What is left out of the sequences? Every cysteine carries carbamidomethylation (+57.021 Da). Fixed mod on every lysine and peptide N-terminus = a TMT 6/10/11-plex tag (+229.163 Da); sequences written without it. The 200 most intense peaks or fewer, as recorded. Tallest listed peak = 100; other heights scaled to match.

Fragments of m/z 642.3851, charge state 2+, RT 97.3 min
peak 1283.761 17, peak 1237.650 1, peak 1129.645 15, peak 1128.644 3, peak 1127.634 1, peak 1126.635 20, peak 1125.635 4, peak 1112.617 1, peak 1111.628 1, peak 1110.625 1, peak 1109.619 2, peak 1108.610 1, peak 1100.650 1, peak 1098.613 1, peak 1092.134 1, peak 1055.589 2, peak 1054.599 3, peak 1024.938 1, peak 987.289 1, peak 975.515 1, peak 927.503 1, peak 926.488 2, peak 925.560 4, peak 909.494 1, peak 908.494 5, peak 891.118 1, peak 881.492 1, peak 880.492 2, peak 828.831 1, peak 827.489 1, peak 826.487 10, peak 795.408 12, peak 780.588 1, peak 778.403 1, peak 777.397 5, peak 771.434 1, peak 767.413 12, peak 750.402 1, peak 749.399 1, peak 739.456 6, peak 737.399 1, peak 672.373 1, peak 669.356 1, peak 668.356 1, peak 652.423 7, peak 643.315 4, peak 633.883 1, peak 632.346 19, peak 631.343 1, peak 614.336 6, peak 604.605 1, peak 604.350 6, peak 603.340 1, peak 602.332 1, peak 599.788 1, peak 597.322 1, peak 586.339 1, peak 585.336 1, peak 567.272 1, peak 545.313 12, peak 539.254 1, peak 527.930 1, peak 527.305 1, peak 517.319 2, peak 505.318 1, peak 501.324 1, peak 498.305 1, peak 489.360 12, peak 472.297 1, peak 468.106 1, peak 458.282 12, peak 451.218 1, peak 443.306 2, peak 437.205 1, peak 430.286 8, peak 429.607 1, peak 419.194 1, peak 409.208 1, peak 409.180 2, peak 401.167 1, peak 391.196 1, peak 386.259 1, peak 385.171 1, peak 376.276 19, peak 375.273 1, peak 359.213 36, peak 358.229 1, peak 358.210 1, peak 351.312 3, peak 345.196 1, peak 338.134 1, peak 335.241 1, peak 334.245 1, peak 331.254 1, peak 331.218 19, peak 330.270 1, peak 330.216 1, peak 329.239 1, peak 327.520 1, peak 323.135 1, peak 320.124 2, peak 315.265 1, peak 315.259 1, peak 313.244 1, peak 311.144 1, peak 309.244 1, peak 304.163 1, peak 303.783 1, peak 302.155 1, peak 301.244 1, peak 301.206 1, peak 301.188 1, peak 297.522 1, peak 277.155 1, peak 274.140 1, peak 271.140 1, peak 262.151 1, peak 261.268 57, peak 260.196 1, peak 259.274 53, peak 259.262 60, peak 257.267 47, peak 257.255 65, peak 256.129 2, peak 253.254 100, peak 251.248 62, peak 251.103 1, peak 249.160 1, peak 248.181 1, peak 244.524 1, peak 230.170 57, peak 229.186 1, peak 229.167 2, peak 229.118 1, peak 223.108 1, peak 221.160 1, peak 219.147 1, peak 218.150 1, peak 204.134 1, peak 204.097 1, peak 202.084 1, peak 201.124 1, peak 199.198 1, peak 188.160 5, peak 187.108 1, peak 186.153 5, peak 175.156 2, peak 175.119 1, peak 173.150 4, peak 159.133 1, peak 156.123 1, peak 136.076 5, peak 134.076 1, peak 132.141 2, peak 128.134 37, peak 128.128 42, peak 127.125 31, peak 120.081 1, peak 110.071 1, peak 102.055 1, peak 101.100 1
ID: EVSSYLK
Assignment confidence: 99%
Molecular formula: C53[13C]8H100N10[15N]2O17
Matched intensity: 42%
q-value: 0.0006
Order not shown by the fragments: none
What each peak is:
102.055: imm E
127.125: tag reporter
128.128: tag reporter
128.134: tag reporter
136.076: imm Y
230.170: whole tag
256.129: internal VSS-H2O
274.140: internal VSS
320.124: internal SSY-H2O
331.218: a1
338.134: internal SSY
359.213: b1
376.276: y1
430.286: a2
437.205: internal VSSY
451.218: internal SSYL
458.282: b2
489.360: y2
517.319: a3
527.305: b3-H2O
545.313: b3
604.350: a4
614.336: b4-H2O
632.346: b4
652.423: y3
739.456: y4
767.413: a5
777.397: b5-H2O
778.403: b5-H2O isotope
795.408: b5
826.487: y5
827.489: y5 isotope
880.492: a6
881.492: a6 isotope
908.494: b6
909.494: b6 isotope
925.560: y6
1283.761: prec

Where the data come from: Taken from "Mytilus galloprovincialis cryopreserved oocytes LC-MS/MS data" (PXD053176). Organism of origin: Mytilus galloprovincialis. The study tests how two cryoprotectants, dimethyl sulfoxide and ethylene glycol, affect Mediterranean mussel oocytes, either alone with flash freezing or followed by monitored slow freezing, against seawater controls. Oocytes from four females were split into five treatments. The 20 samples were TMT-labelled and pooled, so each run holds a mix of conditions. Sample details: material: oocytes; multiplexed conditions: seawater control, DMSO 1.5 M, ethylene glycol 1.5 M, each cryoprotectant with flash freezing or monitored slow freezing; fraction: 4. The sample was digested using trypsin. The instrument in this experiment was LTQ Orbitrap Elite.